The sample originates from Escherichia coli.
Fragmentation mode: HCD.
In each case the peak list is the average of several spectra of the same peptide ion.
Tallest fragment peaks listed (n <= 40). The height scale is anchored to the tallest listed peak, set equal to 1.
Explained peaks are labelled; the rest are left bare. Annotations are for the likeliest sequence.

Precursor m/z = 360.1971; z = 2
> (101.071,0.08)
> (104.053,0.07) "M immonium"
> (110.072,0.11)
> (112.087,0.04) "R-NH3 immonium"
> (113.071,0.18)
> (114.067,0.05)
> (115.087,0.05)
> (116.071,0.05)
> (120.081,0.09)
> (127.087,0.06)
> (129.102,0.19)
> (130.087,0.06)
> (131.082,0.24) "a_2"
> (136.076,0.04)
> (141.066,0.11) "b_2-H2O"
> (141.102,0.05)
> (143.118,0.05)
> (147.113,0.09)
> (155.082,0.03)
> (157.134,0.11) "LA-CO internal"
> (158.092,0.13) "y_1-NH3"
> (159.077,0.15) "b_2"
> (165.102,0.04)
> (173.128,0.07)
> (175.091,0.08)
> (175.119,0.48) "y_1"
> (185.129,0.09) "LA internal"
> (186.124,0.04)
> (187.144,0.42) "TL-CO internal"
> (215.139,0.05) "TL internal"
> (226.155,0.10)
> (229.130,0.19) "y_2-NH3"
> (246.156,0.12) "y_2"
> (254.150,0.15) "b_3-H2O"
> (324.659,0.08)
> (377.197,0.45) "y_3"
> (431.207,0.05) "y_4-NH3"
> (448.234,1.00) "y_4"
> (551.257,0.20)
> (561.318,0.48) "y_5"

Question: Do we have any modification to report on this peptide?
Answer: Nope.

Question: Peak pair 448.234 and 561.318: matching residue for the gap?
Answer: The residue matching the gap of 113.084 is leucine or isoleucine (L/I), residue mass 113.084.

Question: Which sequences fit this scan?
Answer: GTLAMAR
Reliability: very likely, 95%

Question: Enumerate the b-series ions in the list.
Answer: b2.